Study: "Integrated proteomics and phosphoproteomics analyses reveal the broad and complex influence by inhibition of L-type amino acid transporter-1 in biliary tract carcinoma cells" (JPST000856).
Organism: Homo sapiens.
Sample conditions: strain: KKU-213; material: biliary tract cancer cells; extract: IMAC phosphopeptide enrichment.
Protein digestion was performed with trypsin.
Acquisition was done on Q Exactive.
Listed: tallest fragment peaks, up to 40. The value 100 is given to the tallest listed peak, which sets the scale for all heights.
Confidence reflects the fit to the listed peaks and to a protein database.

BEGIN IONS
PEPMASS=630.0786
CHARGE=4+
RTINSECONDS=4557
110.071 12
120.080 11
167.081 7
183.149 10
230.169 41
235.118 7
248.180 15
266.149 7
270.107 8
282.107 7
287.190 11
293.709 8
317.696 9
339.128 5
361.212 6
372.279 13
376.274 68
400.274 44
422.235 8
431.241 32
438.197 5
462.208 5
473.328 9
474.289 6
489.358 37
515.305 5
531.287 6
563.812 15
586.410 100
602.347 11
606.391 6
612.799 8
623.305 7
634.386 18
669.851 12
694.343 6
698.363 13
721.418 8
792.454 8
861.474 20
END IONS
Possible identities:
- [TMT6plex]-GIPHSAS[Phospho]PVS[Phospho]PDGVQIPLK[TMT6plex], 99%
PTMs: a TMT 6/10/11-plex tag on the N-terminus, phosphorylation on S7, phosphorylation on S10 and a TMT 6/10/11-plex tag on K19
Elemental formula: C101[13C]8H181N25[15N]2O36P2
Theoretical neutral mass: 2516.2847 Da
Mass error: +0.2 ppm
Intensity explained: 73%
Bond coverage: 8 of 18
Measured neutral mass: 2516.285 Da
Explained peaks: y3 = 586.410 | y1 = 376.274 | b2 = 400.274 | intact tag = 230.169 | y2 = 489.358 | b7-H3PO4^2 = 431.241 | b7-H3PO4 = 861.474 | b4 = 634.386 | a2 = 372.279 | H immonium = 110.071 | b1 = 287.190 | b4^2 = 317.696 | b6 = 792.454 | b10-H3PO4^2 = 612.799 | int PDG = 270.107 | b5 = 721.418 | y3^2 = 293.709 | int PH = 235.118 | a4 = 606.391 | b5^2 = 361.212